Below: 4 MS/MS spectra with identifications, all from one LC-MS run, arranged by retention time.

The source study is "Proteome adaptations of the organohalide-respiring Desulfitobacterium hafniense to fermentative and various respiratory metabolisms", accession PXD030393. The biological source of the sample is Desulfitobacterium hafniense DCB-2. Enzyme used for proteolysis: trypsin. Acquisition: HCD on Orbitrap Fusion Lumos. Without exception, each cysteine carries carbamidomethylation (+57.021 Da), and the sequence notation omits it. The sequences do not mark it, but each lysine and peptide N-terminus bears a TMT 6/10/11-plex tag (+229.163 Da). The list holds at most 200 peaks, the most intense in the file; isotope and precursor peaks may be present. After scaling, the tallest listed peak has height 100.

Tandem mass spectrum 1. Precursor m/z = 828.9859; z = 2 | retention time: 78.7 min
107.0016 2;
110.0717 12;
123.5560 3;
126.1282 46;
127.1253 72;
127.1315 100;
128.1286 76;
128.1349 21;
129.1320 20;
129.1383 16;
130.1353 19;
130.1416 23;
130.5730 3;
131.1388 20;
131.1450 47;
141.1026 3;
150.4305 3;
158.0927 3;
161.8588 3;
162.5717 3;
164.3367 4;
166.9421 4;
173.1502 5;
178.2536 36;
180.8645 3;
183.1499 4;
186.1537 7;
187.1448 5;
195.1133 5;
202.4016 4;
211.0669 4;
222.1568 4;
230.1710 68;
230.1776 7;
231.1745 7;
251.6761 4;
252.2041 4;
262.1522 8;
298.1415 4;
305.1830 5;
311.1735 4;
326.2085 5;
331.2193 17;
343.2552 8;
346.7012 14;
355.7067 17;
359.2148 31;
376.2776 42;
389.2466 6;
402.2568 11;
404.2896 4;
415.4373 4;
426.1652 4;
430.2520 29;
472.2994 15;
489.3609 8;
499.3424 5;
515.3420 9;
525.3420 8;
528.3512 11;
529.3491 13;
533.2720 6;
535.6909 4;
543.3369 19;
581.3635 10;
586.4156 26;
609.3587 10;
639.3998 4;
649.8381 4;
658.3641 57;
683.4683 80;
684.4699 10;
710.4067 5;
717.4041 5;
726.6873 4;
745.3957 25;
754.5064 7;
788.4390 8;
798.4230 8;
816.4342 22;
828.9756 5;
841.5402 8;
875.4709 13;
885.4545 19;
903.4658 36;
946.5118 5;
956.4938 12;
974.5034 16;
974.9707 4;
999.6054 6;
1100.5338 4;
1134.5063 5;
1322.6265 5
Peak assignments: reporter = 126.1282, reporter = 127.1253, reporter = 127.1315, reporter = 128.1286, reporter = 128.1349, reporter = 129.1320, reporter = 129.1383, reporter = 130.1353, reporter = 130.1416, reporter = 131.1388, reporter = 131.1450, int(PP) = 195.1133, tag ion = 230.1710, tag ion M+1 = 231.1745, a1 = 331.2193, b1 = 359.2148, y1 = 376.2776, a2 = 402.2568, b2 = 430.2520, y2 = 489.3609, a3 = 515.3420, b3 = 543.3369, y3 = 586.4156, b4 = 658.3641, y4 = 683.4683, y4 M+1 = 684.4699, a5 = 717.4041, b5 = 745.3957, y5 = 754.5064, a6 = 788.4390, b6-H2O = 798.4230, b6 = 816.4342, y6 = 841.5402, a7 = 875.4709, b7-H2O = 885.4545, b7 = 903.4658, a8 = 946.5118, b8-H2O = 956.4938, b8 = 974.5034, y8 = 999.6054
Top candidate: EALDSASAPPIK - 0.99
Modifications: only the fixed ones
Share of listed intensity explained: 76%
Bonds covered: 11 of 11
Source protein: CO dehydrogenase/acetyl-CoA synthase delta subunit, TIM barrel (Dhaf_2796, B8FXA1)
Residues: 51-62

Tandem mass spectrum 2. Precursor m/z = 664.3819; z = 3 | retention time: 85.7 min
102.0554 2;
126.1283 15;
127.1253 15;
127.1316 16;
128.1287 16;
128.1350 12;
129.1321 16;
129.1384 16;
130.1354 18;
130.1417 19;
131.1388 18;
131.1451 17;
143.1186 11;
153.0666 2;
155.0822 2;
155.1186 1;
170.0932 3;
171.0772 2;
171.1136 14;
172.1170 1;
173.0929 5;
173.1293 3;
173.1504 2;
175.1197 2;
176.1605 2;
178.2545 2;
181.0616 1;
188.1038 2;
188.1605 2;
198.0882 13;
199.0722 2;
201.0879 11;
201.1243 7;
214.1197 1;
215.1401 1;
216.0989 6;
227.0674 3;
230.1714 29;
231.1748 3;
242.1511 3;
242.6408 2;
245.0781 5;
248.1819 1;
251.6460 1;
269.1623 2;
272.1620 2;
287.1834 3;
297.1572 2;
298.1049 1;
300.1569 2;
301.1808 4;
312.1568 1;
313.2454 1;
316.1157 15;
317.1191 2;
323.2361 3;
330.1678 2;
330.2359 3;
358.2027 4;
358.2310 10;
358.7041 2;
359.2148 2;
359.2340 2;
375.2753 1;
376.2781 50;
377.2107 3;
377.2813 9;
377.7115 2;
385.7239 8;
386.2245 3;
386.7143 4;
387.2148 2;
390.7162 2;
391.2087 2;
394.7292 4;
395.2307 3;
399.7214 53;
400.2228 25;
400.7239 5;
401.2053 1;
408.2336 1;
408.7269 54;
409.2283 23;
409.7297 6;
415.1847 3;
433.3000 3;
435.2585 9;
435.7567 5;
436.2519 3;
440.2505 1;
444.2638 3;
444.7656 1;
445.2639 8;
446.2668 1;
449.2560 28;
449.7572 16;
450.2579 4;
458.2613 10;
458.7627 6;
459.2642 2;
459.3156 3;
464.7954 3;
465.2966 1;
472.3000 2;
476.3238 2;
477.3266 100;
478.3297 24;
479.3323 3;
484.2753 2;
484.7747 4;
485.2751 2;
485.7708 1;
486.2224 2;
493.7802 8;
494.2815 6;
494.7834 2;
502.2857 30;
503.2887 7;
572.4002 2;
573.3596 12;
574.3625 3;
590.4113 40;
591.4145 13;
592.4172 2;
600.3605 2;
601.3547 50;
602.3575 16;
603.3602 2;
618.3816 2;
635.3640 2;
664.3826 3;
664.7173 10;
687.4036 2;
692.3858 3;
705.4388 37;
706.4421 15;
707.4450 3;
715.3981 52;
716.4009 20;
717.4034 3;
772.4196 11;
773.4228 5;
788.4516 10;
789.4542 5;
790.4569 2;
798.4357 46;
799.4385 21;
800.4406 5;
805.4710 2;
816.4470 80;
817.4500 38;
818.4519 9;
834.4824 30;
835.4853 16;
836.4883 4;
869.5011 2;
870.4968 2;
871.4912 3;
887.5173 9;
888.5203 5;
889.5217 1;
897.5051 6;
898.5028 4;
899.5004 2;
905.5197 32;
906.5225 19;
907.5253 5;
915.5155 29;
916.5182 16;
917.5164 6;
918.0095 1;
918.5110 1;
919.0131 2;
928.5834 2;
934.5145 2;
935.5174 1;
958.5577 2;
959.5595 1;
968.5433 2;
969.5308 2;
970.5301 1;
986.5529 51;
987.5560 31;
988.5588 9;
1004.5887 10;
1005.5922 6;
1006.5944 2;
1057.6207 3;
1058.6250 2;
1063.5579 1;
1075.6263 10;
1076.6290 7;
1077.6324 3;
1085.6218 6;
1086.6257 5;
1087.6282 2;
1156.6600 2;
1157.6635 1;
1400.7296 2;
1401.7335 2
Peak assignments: imm(E) = 102.0554, reporter = 126.1283, reporter = 127.1253, reporter = 127.1316, reporter = 128.1287, reporter = 128.1350, reporter = 129.1321, reporter = 129.1384, reporter = 130.1354, reporter = 130.1417, reporter = 131.1388, reporter = 131.1451, int(VA-CO) = 143.1186, int(VA) = 171.1136, int(VA) M+1 = 172.1170, int(AE-CO) = 173.0929, int(TV-CO) = 173.1293, int(NT-CO) = 188.1038, int(NT-H2O) = 198.0882, int(AE) = 201.0879, int(TV) = 201.1243, int(VN) = 214.1197, int(IT) = 215.1401, int(NT) = 216.0989, int(ED-H2O) = 227.0674, tag ion = 230.1714, tag ion M+1 = 231.1748, int(AVA) = 242.1511, int(ED) = 245.0781, int(TVA) = 272.1620, int(AED-H2O) = 298.1049, int(VAE) = 300.1569, int(DIT-H2O) = 312.1568, int(AED) = 316.1157, int(AED) M+1 = 317.1191, int(DIT) = 330.1678, a1 = 330.2359, b1 = 358.2310, b1 M+1 = 359.2340, y1 = 376.2781, y1 M+1 = 377.2813, int(VAED) = 415.1847, b2 = 445.2639, b2 M+1 = 446.2668, y2-H2O = 459.3156, y2 = 477.3266, y2 M+1 = 478.3297, y2 M+2 = 479.3323, b3-H2O = 484.2753, b3 = 502.2857, b3 M+1 = 503.2887, y3-H2O = 572.4002, a4 = 573.3596, a4 M+1 = 574.3625, y3 = 590.4113, y3 M+1 = 591.4145, y3 M+2 = 592.4172, b4 = 601.3547, b4 M+1 = 602.3575, b4 M+2 = 603.3602, a5 = 687.4036, y4 = 705.4388, y4 M+1 = 706.4421, y4 M+2 = 707.4450, b5 = 715.3981, b5 M+1 = 716.4009, b5 M+2 = 717.4034, a6 = 788.4516, a6 M+1 = 789.4542, a6 M+2 = 790.4569, b6-H2O = 798.4357, b6-H2O M+1 = 799.4385, b6-H2O M+2 = 800.4406, b6 = 816.4470, b6 M+1 = 817.4500, b6 M+2 = 818.4519, y5 = 834.4824, y5 M+1 = 835.4853, y5 M+2 = 836.4883, y6-H2O = 887.5173, y6-H2O M+1 = 888.5203, y6-H2O M+2 = 889.5217, b7-H2O = 897.5051, b7-H2O M+1 = 898.5028, b7-H2O M+2 = 899.5004, y6 = 905.5197, y6 M+1 = 906.5225, y6 M+2 = 907.5253, b7 = 915.5155, b7 M+1 = 916.5182, b7 M+2 = 917.5164, a8 = 958.5577, a8 M+1 = 959.5595, b8-H2O = 968.5433, b8-NH3 = 969.5308, b8-NH3 M+1 = 970.5301, b8 = 986.5529, b8 M+1 = 987.5560, b8 M+2 = 988.5588, y7 = 1004.5887, y7 M+1 = 1005.5922, y7 M+2 = 1006.5944, y8-H2O = 1057.6207, y8-H2O M+1 = 1058.6250, y8 = 1075.6263, y8 M+1 = 1076.6290, y8 M+2 = 1077.6324, b9 = 1085.6218, b9 M+1 = 1086.6257, b9 M+2 = 1087.6282, b10 = 1156.6600, b10 M+1 = 1157.6635, b12 = 1400.7296, b12 M+1 = 1401.7335
Top candidate: QSGVNTVAVAEDITK isolated at M+1 - 0.90
Modifications: only the fixed ones
Share of listed intensity explained: 77%
Bonds covered: 14 of 14

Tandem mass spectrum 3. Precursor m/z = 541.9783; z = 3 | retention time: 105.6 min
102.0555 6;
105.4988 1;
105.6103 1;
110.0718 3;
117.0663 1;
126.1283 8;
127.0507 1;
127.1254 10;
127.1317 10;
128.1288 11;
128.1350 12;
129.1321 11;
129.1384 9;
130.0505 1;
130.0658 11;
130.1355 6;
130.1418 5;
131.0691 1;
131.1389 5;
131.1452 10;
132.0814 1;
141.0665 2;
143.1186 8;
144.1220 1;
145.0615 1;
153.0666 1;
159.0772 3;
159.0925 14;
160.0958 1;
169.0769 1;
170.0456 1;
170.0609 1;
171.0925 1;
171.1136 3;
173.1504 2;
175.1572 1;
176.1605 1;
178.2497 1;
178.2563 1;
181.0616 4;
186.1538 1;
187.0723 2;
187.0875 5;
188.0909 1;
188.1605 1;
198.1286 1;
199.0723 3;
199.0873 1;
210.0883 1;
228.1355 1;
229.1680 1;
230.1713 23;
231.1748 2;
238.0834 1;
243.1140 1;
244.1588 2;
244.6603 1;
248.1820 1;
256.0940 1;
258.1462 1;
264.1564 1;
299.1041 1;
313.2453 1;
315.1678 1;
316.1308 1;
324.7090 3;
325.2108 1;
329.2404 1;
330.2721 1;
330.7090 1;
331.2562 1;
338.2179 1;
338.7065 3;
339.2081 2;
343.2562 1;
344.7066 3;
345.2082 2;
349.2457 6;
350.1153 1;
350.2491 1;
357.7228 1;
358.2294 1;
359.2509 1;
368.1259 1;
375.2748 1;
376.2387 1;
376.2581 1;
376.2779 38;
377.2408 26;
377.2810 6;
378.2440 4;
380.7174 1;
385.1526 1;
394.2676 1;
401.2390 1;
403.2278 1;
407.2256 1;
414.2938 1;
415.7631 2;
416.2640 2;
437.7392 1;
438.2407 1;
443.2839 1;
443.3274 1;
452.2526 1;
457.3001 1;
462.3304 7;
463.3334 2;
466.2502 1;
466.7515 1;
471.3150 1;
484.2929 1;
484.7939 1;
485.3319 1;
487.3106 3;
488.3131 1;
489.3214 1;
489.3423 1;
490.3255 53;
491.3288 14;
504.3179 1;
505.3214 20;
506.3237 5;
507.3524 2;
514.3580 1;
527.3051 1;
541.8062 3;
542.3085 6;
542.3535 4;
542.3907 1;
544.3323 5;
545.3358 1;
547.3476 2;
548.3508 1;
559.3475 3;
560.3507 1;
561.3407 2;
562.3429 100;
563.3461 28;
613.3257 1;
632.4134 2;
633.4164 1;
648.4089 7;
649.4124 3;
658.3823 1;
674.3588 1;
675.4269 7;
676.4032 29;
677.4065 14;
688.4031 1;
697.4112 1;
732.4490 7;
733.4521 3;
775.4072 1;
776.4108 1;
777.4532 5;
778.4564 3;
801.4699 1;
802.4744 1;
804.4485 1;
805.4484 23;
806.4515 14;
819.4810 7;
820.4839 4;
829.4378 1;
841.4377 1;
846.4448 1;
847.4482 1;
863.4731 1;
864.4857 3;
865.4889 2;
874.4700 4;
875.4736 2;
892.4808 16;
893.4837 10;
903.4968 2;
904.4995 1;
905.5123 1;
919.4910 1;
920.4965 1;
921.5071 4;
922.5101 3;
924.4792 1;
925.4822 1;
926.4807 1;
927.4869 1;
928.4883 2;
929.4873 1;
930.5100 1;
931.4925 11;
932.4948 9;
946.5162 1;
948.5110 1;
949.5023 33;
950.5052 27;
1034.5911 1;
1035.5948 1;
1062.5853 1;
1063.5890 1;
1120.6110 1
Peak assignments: imm(E) = 102.0555, int(SG-CO) = 117.0663, reporter = 126.1283, int(SG-H2O) = 127.0507, reporter = 127.1254, reporter = 127.1317, reporter = 128.1288, reporter = 128.1350, reporter = 129.1321, reporter = 129.1384, reporter = 130.1355, reporter = 130.1418, reporter = 131.1389, reporter = 131.1452, int(GL-CO) = 143.1186, int(GL-CO) M+1 = 144.1220, int(SG) = 145.0615, int(GE-CO) = 159.0772, imm(W) = 159.0925, imm(W) M+1 = 160.0958, int(GL) = 171.1136, int(GE) = 187.0723, int(GLG) = 228.1355, tag ion = 230.1713, tag ion M+1 = 231.1748, y2-H2O^2 = 244.1588, y2-H2O^2 M+1 = 244.6603, int(SGL) = 258.1462, int(SGLG) = 315.1678, int(WE) = 316.1308, y4^2 = 338.2179, a1 = 349.2457, a1 M+1 = 350.2491, y5-H2O^2 = 357.7228, y1-NH3 = 359.2509, y1 = 376.2779, b1 = 377.2408, y1 M+1 = 377.2810, b1 M+1 = 378.2440, y6-H2O^2 = 401.2390, a2 = 462.3304, a2 M+1 = 463.3334, y7-NH3^2 = 466.2502, y7-NH3^2 M+1 = 466.7515, y2-H2O = 487.3106, y2-H2O M+1 = 488.3131, b2 = 490.3255, b2 M+1 = 491.3288, y2 = 505.3214, y2 M+1 = 506.3237, y3-H2O = 544.3323, y3-H2O M+1 = 545.3358, y3 = 562.3429, y3 M+1 = 563.3461, a3 = 648.4089, a3 M+1 = 649.4124, y4 = 675.4269, b3 = 676.4032, b3 M+1 = 677.4065, y5 = 732.4490, y5 M+1 = 733.4521, a4 = 777.4532, a4 M+1 = 778.4564, y6-H2O = 801.4699, y6-H2O M+1 = 802.4744, b4 = 805.4484, b4 M+1 = 806.4515, y6 = 819.4810, y6 M+1 = 820.4839, a5 = 864.4857, a5 M+1 = 865.4889, b5-H2O = 874.4700, b5-H2O M+1 = 875.4736, b5 = 892.4808, b5 M+1 = 893.4837, a6 = 921.5071, a6 M+1 = 922.5101, y7-H2O = 930.5100, b6-H2O = 931.4925, b6-H2O M+1 = 932.4948, b6 = 949.5023, b6 M+1 = 950.5052, a7 = 1034.5911, a7 M+1 = 1035.5948, b7 = 1062.5853
Top candidate: FLWESGLGEK - 0.99
Modifications: only the fixed ones
Share of listed intensity explained: 84%
Bonds covered: 9 of 9
Source protein: Cobyric acid synthase (cobQ, B8G242)
Residues: 320-329

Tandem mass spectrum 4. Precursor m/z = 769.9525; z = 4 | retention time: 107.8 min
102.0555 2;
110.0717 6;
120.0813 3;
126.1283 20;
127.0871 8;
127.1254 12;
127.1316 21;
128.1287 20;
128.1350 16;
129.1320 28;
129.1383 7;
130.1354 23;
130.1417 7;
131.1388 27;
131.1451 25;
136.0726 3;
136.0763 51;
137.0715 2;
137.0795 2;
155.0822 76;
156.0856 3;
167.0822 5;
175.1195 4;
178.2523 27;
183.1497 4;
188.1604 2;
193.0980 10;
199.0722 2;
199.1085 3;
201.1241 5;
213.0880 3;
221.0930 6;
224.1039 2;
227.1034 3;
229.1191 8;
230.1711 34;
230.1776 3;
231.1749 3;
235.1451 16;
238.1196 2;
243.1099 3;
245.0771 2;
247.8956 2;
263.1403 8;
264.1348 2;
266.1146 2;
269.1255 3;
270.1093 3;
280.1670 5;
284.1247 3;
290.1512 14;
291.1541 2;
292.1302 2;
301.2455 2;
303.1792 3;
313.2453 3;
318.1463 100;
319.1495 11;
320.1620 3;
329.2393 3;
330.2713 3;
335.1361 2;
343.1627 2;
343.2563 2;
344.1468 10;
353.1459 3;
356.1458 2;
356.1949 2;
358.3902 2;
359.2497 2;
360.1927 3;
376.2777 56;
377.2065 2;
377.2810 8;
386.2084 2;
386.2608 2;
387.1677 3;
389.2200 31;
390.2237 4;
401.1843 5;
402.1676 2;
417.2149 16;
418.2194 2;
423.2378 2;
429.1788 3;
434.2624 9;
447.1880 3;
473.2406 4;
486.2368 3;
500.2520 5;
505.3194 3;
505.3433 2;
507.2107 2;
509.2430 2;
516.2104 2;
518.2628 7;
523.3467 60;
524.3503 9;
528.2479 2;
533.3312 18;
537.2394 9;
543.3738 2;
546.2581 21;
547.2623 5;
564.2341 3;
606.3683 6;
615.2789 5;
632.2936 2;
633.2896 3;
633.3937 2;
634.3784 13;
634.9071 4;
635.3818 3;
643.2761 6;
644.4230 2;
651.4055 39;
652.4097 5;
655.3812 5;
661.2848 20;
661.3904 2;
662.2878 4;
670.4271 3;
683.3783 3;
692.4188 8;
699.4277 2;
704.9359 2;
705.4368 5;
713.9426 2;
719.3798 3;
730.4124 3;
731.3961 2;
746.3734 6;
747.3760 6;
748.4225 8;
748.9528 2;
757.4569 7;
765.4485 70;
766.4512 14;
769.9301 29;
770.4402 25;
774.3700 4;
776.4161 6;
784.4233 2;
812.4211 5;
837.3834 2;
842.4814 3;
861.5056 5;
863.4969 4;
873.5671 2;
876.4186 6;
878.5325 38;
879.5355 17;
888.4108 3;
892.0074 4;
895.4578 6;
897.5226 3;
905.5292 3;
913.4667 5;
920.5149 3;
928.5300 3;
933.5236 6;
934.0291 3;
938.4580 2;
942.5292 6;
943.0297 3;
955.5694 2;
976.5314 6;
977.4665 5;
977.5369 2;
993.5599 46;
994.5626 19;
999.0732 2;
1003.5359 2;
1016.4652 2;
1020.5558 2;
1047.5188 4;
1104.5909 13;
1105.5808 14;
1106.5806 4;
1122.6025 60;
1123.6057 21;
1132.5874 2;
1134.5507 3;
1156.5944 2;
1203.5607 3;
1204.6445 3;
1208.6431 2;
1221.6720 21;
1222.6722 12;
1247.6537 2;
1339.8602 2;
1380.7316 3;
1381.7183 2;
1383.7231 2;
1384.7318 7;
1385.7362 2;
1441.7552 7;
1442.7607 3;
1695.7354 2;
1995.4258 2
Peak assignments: imm(E) = 102.0555, reporter = 126.1283, reporter = 127.1254, reporter = 127.1316, reporter = 128.1287, reporter = 128.1350, reporter = 129.1320, reporter = 129.1383, reporter = 130.1354, reporter = 130.1417, reporter = 131.1388, reporter = 131.1451, imm(Y) = 136.0763, imm(Y) M+1 = 137.0795, tag ion = 230.1711, tag ion M+1 = 231.1749, a1 = 301.2455, b1 = 329.2393, y1-NH3 = 359.2497, y1 = 376.2777, y1 M+1 = 377.2810, b2 = 386.2608, y2 = 505.3194, y3 = 606.3683, b8^2 = 634.9071, b9^2 = 670.4271, b10-H2O^2 = 704.9359, y4 = 705.4368, b10^2 = 713.9426, b11^2 = 757.4569, prec-H2O^4 = 765.4485, b13^2 = 863.4969, b14^2 = 892.0074, b15-H2O^2 = 933.5236, b15-H2O^2 M+1 = 934.0291, b15^2 = 942.5292, b15^2 M+1 = 943.0297, b16^2 = 999.0732
Top candidate: VGEKPVSIASSPDGTILYVVTEK - 0.99
Modifications: only the fixed ones
Share of listed intensity explained: 28%
Bonds covered: 14 of 22
Source protein: 40-residue YVTN family beta-propeller repeat protein (Dhaf_3472, B8FQ29)
Residues: 295-317